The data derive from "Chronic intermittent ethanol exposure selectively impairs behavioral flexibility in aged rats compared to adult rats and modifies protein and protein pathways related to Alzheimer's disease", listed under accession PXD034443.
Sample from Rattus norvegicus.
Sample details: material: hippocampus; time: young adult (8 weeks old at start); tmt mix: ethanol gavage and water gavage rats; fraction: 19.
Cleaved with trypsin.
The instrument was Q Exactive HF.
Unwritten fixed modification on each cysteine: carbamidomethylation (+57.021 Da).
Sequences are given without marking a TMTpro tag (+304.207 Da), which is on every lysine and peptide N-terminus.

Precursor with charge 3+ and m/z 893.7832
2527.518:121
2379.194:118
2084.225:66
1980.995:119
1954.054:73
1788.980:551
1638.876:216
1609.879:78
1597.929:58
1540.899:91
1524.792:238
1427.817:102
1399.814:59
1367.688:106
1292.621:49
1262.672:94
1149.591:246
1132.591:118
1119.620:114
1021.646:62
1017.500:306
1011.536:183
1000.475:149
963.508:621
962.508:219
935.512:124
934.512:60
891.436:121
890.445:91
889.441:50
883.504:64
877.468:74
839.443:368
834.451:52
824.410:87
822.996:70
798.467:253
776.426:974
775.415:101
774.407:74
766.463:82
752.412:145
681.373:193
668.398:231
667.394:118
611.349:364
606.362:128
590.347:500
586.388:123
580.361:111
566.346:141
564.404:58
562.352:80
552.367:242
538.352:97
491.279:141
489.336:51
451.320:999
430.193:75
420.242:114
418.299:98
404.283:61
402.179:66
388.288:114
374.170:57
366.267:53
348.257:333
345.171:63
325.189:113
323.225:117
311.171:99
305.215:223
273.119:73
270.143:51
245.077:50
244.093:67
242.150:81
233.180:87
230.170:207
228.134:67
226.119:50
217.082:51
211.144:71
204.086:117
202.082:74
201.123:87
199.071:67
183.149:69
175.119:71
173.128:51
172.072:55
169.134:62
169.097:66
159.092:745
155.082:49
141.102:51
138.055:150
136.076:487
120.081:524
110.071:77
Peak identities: 136.076 -> Y immonium | 159.092 -> W immonium | 305.215 -> tag ion | 402.179 -> internal-LQC | 420.242 -> b1 | 451.320 -> y1 | 491.279 -> b2 | 562.352 -> a3 | 590.347 -> b3 | 611.349 -> y2 | 774.407 -> y3 | 776.426 -> b4 | 889.441 -> y4 | 934.512 -> a5 | 962.508 -> b5 | 1000.475 -> y5-NH3 | 1017.500 -> y5
ID: DAVWWWLQCIQDYCK 0.99
Modified residues: only the fixed ones
Chemical formula: C112[13C]14H181N25[15N]4O31S2
Monoisotopic mass: 2678.3271 Da
Precursor error: +0.3 ppm
Matched intensity: 35%
Source protein: Glycogen debranching enzyme (Agl, A6HVA9)
Organism: Rattus norvegicus